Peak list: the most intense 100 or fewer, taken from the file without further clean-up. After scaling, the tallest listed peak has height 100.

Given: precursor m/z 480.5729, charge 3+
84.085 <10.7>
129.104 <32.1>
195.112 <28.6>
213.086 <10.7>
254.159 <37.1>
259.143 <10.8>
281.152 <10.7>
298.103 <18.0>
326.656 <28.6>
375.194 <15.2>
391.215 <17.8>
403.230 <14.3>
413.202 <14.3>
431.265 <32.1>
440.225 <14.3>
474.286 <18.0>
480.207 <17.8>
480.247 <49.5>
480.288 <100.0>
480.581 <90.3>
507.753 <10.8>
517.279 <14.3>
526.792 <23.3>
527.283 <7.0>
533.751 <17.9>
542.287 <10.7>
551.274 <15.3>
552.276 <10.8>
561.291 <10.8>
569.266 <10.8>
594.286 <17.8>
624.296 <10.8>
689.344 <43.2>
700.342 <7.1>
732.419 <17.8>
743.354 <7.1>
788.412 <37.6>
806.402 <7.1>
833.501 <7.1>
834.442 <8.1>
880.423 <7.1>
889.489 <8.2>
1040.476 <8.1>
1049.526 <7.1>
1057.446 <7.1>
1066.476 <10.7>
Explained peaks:
m/z 431.265: y4
m/z 689.344: y6
m/z 788.412: y7
m/z 254.159: b2
m/z 391.215: b3
m/z 326.656: b5++
m/z 880.423: b7
m/z 1066.476: b9
m/z 533.751: b9++
m/z 129.104: y1-H2O
m/z 542.287: y5-H2O
Shortlist:
#1 RPHC[+57.0215]TVEEGVQK 99%
Chemical formula: C59H98N20O20S
Theoretical neutral mass: 1438.6987 Da
Error: -1.3 ppm
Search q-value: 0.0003
Protein: Sentrin-specific protease 2 (SENP2, Q9HC62)
Protein positions: 199-210
Protein's organism: Homo sapiens
Precursor neutral mass: 1438.697 Da
Stretches of unproven order: R1-P2, C4-T5, V10-K12

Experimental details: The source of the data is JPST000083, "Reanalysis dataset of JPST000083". The sample was prepared from Homo sapiens. Conditions of this sample: strain: 414C2 induced pluripotent stem cell line; material: cells. Cleavage enzyme: trypsin. Acquisition instrument: TripleTOF 5600.